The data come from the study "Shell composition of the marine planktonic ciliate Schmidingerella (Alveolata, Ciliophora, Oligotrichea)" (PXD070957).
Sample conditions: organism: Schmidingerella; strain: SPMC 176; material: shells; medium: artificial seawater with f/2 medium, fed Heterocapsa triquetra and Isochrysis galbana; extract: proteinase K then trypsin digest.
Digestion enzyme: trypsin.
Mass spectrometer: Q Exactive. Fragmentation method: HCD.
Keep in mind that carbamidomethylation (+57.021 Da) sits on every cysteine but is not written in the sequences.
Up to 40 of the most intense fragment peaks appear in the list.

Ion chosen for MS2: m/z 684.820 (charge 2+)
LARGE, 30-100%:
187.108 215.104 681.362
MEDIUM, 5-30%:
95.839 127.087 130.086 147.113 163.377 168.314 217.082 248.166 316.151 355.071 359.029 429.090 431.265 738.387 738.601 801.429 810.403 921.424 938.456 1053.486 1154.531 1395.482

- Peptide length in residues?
  Residue count: 12.

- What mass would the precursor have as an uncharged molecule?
  Result 1367.625 Da; calc: (m/z − 1.00728) × 2.

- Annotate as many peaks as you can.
  130.09 [y1-NH3]; 147.11 [y1]; 187.11 [a2]; 215.10 [b2]; 217.08 [internal-TD]; 316.15 [b3]; 431.27 [y4]; 681.36 [y6]; 810.40 [y7]; 921.42 [y8-NH3]; 938.46 [y8]; 1053.49 [y9]; 1154.53 [y10]

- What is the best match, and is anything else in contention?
  DVTDQESYANVK
Estimated confidence: confident, 99%

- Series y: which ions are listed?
  y1, y4, y6, y7, y8, y9 and y10.